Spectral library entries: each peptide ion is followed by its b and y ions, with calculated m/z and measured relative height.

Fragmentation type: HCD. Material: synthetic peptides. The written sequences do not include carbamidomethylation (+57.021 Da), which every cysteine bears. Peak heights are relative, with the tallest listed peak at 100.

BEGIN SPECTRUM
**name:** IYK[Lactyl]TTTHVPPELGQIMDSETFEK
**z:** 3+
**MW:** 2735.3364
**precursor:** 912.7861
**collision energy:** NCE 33
147.113/60 <y1>
276.155/20 <y2>
277.155/27 <b2>
423.224/24 <y3>
477.271/43 <b3>
508.774/14 <b8²⁺>
524.271/22 <y4>
653.314/19 <y5>
670.348/18 <b11²⁺>
855.373/62 <y7>
860.909/42 <y15²⁺>
917.473/59 <b7>
986.414/100 <y8>
1016.541/80 <b8>
1099.498/54 <y9>
1284.578/38 <y11>
1339.689/27 <b11>
1397.662/21 <y12>
1720.810/34 <y15>
END SPECTRUM

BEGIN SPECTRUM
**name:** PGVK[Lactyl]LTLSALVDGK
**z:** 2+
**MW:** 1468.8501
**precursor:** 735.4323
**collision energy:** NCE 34
147.113/32 <y1>
155.081/71 <b2>
204.134/83 <y2>
254.150/52 <b3>
319.161/75 <y3>
418.230/42 <y4>
454.266/100 <b4>
531.314/20 <y5>
567.350/45 <b5>
602.351/20 <y6>
668.398/22 <b6>
689.383/35 <y7>
781.482/13 <b7>
802.467/24 <y8>
868.514/7 <b8>
903.515/76 <y9>
939.551/24 <b9>
1016.599/68 <y10>
1052.635/10 <b10>
1216.715/31 <y11>
1372.805/9 <y13>
END SPECTRUM

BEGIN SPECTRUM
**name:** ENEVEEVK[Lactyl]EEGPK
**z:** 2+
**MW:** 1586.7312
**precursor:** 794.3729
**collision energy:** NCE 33
147.113/2 <y1>
244.093/37 <b2>
244.166/8 <y2>
301.187/33 <y3>
373.135/37 <b3>
380.198/1 <y6²⁺>
430.230/22 <y4>
472.204/3 <b4>
559.272/29 <y5>
601.246/3 <b5>
730.289/2 <b6>
759.388/49 <y6>
858.457/36 <y7>
987.499/51 <y8>
1029.474/2 <b8>
1116.542/100 <y9>
1215.610/34 <y10>
1344.653/18 <y11>
END SPECTRUM

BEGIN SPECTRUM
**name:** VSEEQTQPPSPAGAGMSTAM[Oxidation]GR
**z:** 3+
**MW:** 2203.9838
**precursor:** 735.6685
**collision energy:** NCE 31
175.119/9 <y1>
187.108/3 <b2>
232.140/2 <y2>
316.150/2 <b3>
379.176/3 <y3>
385.170/1 <y7²⁺>
413.681/1 <y8²⁺>
445.193/3 <b4>
450.213/6 <y4>
551.261/5 <y5>
561.755/9 <y12²⁺>
573.251/6 <b5>
605.271/3 <y13²⁺>
638.293/15 <y6>
653.798/5 <y14²⁺>
674.299/3 <b6>
702.324/100 <y15²⁺>
766.353/2 <y16²⁺>
769.333/7 <y7>
802.358/10 <b7>
826.355/16 <y8>
897.392/2 <y9>
899.411/2 <b8>
954.413/6 <y10>
1025.450/4 <y11>
1053.465/1 <y21²⁺>
1083.495/2 <b10>
1122.503/7 <y12>
1209.535/3 <y13>
1251.585/1 <b12>
1306.588/1 <y14>
1403.641/1 <y15>
END SPECTRUM

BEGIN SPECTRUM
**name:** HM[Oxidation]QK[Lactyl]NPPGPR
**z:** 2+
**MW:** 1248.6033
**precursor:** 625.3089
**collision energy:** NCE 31
175.119/85 <y1>
272.172/11 <y2>
285.102/47 <b2>
329.193/8 <y3>
413.160/9 <b3>
426.246/35 <y4>
523.299/83 <y5>
538.253/2 <b9²⁺>
556.779/14 <y9²⁺>
613.276/13 <b4>
637.342/38 <y6>
727.319/26 <b5>
824.372/1 <b6>
837.458/31 <y7>
965.516/100 <y8>
978.446/1 <b8>
1112.552/26 <y9>
END SPECTRUM

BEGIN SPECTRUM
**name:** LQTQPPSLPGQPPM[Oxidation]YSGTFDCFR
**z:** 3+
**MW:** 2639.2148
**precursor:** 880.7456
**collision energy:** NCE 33
175.119/68 <y1>
241.613/4 <y3²⁺>
242.150/100 <b2>
322.187/6 <y2>
343.198/19 <b3>
471.256/14 <b4>
568.309/7 <b5>
752.394/11 <b7>
865.478/50 <b8>
902.383/13 <y7>
1085.490/19 <y19²⁺>
1147.611/21 <b11>
1149.520/46 <y20²⁺>
END SPECTRUM

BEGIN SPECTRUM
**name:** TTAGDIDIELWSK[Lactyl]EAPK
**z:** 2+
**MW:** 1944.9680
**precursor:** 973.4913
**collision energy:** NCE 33
147.113/21 <y1>
203.103/49 <b2>
244.166/81 <y2>
315.203/45 <y3>
331.161/6 <b4>
444.245/29 <y4>
446.188/53 <b5>
559.272/13 <b6>
644.361/43 <y5>
674.299/28 <b7>
731.393/89 <y6>
787.383/6 <b8>
916.426/18 <b9>
917.473/84 <y7>
1030.557/49 <y8>
1159.599/100 <y9>
1272.683/36 <y10>
1387.710/61 <y11>
1500.794/24 <y12>
1615.821/9 <y13>
1672.843/11 <y14>
1743.880/9 <y15>
END SPECTRUM

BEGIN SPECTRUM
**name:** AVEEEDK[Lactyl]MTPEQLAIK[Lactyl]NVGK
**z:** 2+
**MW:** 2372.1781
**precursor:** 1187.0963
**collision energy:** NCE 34
147.113/20 <y1>
171.113/25 <b2>
204.134/28 <y2>
300.155/23 <b3>
303.203/21 <y3>
417.246/39 <y4>
429.198/17 <b4>
558.241/7 <b5>
617.362/75 <y5>
673.268/12 <b6>
730.446/30 <y6>
801.483/35 <y7>
873.384/14 <b7>
914.567/13 <y8>
1042.625/11 <y9>
1268.721/100 <y11>
1369.769/47 <y12>
1500.809/24 <y13>
END SPECTRUM

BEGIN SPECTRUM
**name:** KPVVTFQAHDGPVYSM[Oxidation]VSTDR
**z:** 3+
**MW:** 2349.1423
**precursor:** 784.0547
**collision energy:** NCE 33
175.119/100 <y1>
226.155/40 <b2>
325.223/50 <b3>
391.194/14 <y3>
424.292/35 <b4>
478.226/33 <y4>
562.298/46 <b10²⁺>
577.294/34 <y5>
590.809/37 <b11²⁺>
639.336/12 <b12²⁺>
672.408/14 <b6>
688.870/36 <b13²⁺>
724.329/13 <y6>
740.330/35 <y13²⁺>
770.401/17 <b14²⁺>
811.361/59 <y7>
871.504/41 <b8>
913.412/13 <y16²⁺>
963.936/59 <y17²⁺>
974.425/85 <y8>
1013.470/52 <y18²⁺>
1031.009/25 <b19²⁺>
1063.005/43 <y19²⁺>
1111.531/63 <y20²⁺>
1170.546/32 <y10>
1227.567/62 <y11>
1342.594/60 <y12>
1479.653/23 <y13>
END SPECTRUM

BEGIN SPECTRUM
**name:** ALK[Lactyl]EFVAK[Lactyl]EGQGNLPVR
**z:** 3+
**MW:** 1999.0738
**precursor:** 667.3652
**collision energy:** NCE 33
175.119/40 <y1>
185.128/10 <b2>
186.124/2 <y3²⁺>
274.187/14 <y2>
371.240/68 <y3>
385.245/29 <b3>
484.324/18 <y4>
514.287/16 <b4>
516.292/2 <b8²⁺>
580.814/3 <b9²⁺>
585.317/4 <y10²⁺>
598.367/20 <y5>
655.389/78 <y6>
661.356/19 <b5>
760.424/21 <b6>
783.447/23 <y7>
831.461/22 <b7>
840.469/100 <y8>
969.511/74 <y9>
1031.577/7 <b8>
1160.620/2 <b9>
1169.627/13 <y10>
1240.664/9 <y11>
END SPECTRUM